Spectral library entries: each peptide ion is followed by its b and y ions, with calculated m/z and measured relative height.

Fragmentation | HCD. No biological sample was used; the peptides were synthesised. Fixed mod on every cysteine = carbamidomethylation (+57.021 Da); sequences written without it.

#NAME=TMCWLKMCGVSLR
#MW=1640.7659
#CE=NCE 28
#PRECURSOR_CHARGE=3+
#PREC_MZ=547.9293
m/z (Th) | intensity | Ion
----- | ----- | -----
175.119 | 8 | y1
233.095 | 10 | b2
375.235 | 4 | y3
393.126 | 4 | b3
475.749 | 15 | y8++
531.325 | 7 | y5
532.291 | 16 | y9++
625.331 | 30 | y10++
691.356 | 12 | y6
705.346 | 100 | y11++
770.866 | 6 | y12++
822.396 | 14 | y7
950.491 | 9 | y8
1063.575 | 5 | y9

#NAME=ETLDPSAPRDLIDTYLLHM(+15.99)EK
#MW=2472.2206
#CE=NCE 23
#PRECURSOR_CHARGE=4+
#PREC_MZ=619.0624
m/z (Th) | intensity | Ion
----- | ----- | -----
147.113 | 1 | y1
231.098 | 3 | b2
337.171 | 1 | y5++
344.182 | 1 | b3
393.713 | 1 | y6++
423.191 | 1 | y3
459.209 | 1 | b4
475.244 | 1 | y7++
525.768 | 1 | y8++
560.250 | 1 | y4
583.282 | 1 | y9++
587.306 | 4 | y14+++
598.301 | 1 | b11++
610.985 | 2 | y15+++
639.824 | 1 | y10++
639.996 | 3 | y16+++
672.347 | 100 | y17+++
696.366 | 1 | y11++
710.689 | 20 | y18+++
712.357 | 1 | b13++
748.384 | 9 | y19+++
782.067 | 1 | y20+++
786.418 | 1 | y6
880.456 | 1 | y14++
1008.017 | 1 | y17++

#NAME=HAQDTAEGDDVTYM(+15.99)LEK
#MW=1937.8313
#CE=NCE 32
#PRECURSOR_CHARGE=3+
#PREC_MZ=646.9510
m/z (Th) | intensity | Ion
----- | ----- | -----
147.113 | 20 | y1
209.103 | 23 | b2
276.155 | 12 | y2
277.122 | 5 | b5++
312.640 | 3 | b6++
337.162 | 9 | b3
377.162 | 5 | b7++
389.239 | 15 | y3
400.697 | 4 | y6++
452.189 | 24 | b4
553.237 | 37 | b5
620.757 | 5 | b12++
624.274 | 67 | b6
699.338 | 40 | y5
753.316 | 42 | b7
800.386 | 100 | y6
810.338 | 7 | b8
899.454 | 16 | y7
925.365 | 14 | b9
1014.481 | 10 | y8
1040.392 | 63 | b10
1129.508 | 4 | y9
1139.460 | 6 | b11
1186.530 | 8 | y10

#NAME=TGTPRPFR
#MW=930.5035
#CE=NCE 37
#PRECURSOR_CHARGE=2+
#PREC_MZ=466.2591
m/z (Th) | intensity | Ion
----- | ----- | -----
159.076 | 71 | b2
175.119 | 100 | y1
260.124 | 18 | b3
322.187 | 4 | y2
336.701 | 45 | y5++
387.224 | 6 | y6++
415.735 | 12 | y7++
419.240 | 99 | y3
513.278 | 11 | b5
610.331 | 3 | b6
672.394 | 12 | y5
757.399 | 20 | b7
773.442 | 2 | y6
830.463 | 1 | y7

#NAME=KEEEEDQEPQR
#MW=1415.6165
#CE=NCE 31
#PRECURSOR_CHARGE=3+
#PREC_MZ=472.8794
m/z (Th) | intensity | Ion
----- | ----- | -----
175.119 | 11 | y1
200.619 | 19 | y3++
303.178 | 6 | y2
387.187 | 5 | b3
400.230 | 100 | y3
516.230 | 9 | b4
529.273 | 21 | y4
645.273 | 10 | b5
760.300 | 16 | b6
888.358 | 11 | b7

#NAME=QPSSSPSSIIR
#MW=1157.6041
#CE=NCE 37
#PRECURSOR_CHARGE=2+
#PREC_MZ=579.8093
m/z (Th) | intensity | Ion
----- | ----- | -----
175.119 | 33 | y1
226.119 | 3 | b2
288.203 | 6 | y2
313.151 | 1 | b3
336.706 | 13 | y6++
401.287 | 4 | y3
488.319 | 8 | y4
515.780 | 1 | y10++
575.351 | 15 | y5
672.404 | 100 | y6
759.436 | 32 | y7
846.468 | 14 | y8
933.500 | 57 | y9
1030.553 | 3 | y10

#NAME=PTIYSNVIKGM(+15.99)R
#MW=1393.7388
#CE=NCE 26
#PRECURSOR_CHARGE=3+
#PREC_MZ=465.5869
m/z (Th) | intensity | Ion
----- | ----- | -----
175.119 | 3 | y1
199.108 | 35 | b2
254.139 | 5 | y4++
310.681 | 6 | y5++
312.192 | 4 | b3
322.154 | 1 | y2
360.215 | 1 | y6++
379.176 | 26 | y3
417.237 | 4 | y7++
460.753 | 25 | y8++
475.255 | 3 | b4
507.271 | 36 | y4
542.284 | 83 | y9++
562.287 | 4 | b5
598.826 | 94 | y10++
620.355 | 30 | y5
649.350 | 100 | y11++
676.330 | 17 | b6
719.423 | 7 | y6
775.398 | 13 | b7
833.466 | 6 | y7
920.498 | 14 | y8
1083.562 | 12 | y9

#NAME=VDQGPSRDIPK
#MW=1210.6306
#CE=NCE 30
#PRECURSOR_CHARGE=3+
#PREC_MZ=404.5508
m/z (Th) | intensity | Ion
----- | ----- | -----
147.113 | 22 | y1
215.103 | 18 | b2
244.166 | 100 | y2
357.250 | 16 | y3
406.735 | 10 | y7++
435.246 | 29 | y8++
499.275 | 22 | y9++
556.788 | 54 | y10++
812.462 | 16 | y7

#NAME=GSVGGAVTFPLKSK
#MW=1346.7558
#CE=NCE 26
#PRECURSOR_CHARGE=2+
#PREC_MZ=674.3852
m/z (Th) | intensity | Ion
----- | ----- | -----
145.061 | 5 | b2
147.113 | 9 | y1
234.145 | 37 | y2
244.129 | 8 | b3
301.151 | 20 | b4
358.172 | 6 | b5
362.240 | 18 | y3
410.750 | 2 | y7++
429.209 | 23 | b6
460.284 | 5 | y8++
475.324 | 4 | y4
495.803 | 6 | y9++
524.313 | 26 | y10++
528.278 | 16 | b7
552.824 | 100 | y11++
572.377 | 90 | y5
601.332 | 2 | b13++
602.358 | 74 | y12++
629.325 | 8 | b8
645.874 | 14 | y13++
719.445 | 40 | y6
776.394 | 8 | b9
820.493 | 98 | y7
873.446 | 1 | b10
919.561 | 63 | y8
986.531 | 2 | b11
990.598 | 21 | y9
1047.620 | 35 | y10
1104.641 | 73 | y11
1114.625 | 3 | b12
1201.658 | 4 | b13
1203.710 | 3 | y12

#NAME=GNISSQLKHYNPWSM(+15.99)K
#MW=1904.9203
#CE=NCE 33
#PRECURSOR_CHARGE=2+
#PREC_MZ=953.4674
m/z (Th) | intensity | Ion
----- | ----- | -----
147.113 | 24 | y1
172.072 | 82 | b2
285.156 | 36 | b3
294.148 | 65 | y2
372.188 | 38 | b4
381.180 | 82 | y3
587.278 | 19 | b6
664.312 | 100 | y5
700.362 | 33 | b7
763.381 | 20 | b13++
778.355 | 19 | y6
806.897 | 16 | b14++
811.393 | 16 | y13++
867.935 | 14 | y14++
941.419 | 18 | y7
965.516 | 14 | b9
1078.477 | 59 | y8
1128.580 | 32 | b10
1206.572 | 30 | y9
1242.623 | 97 | b11
1525.755 | 24 | b13